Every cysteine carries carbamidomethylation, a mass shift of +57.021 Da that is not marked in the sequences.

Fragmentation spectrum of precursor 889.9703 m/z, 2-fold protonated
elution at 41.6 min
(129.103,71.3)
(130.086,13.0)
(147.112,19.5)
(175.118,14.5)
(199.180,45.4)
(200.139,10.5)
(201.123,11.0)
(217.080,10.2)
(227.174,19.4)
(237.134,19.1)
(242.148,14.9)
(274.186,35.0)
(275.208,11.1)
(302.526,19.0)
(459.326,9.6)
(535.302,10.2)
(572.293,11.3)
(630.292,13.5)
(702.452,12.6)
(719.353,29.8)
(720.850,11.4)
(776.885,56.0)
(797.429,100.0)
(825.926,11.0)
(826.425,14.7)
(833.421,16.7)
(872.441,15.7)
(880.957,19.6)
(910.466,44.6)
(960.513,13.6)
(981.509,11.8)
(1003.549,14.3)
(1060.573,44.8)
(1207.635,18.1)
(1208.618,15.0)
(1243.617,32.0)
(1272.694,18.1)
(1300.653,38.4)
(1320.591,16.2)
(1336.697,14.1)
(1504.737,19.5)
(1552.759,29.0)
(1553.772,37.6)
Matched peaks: y1+ at 147.112 | y2+ at 275.208 | y4+ at 459.326 | y6+ at 702.452 | y8+ at 1003.549 | y9+ at 1060.573 | y10+ at 1207.635 | y11+ at 1336.697 | y13+ at 1552.759 | y13++ at 776.885 | y14++ at 833.421 | b2+ at 227.174 | b5+ at 572.293 | b6+ at 719.353 | b11+ at 1320.591 | b13+ at 1504.737 | y1-H2O+ at 129.103 | y1-NH3+ at 130.086 | a2+ at 199.180 | precursor-H2O++ at 880.957 | internal AK at 200.139 | internal LS at 201.123 | internal SE at 217.080 | y13+ 13C at 1553.772
Rank 1: ILSEEFGWDKDLAKK (prob. 0.99)
Elemental formula: C82H127N19O25; Monoisotopic mass: 1777.9251 Da; Mass error: +0.6 ppm; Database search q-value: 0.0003

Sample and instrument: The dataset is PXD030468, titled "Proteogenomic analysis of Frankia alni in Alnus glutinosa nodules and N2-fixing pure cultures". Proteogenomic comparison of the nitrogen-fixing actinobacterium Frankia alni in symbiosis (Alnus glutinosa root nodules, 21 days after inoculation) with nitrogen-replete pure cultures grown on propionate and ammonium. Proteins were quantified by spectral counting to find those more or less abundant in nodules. The sample: organism: Frankia alni; strain: ACN14a. Digested with trypsin. MS instrument: Q Exactive HF.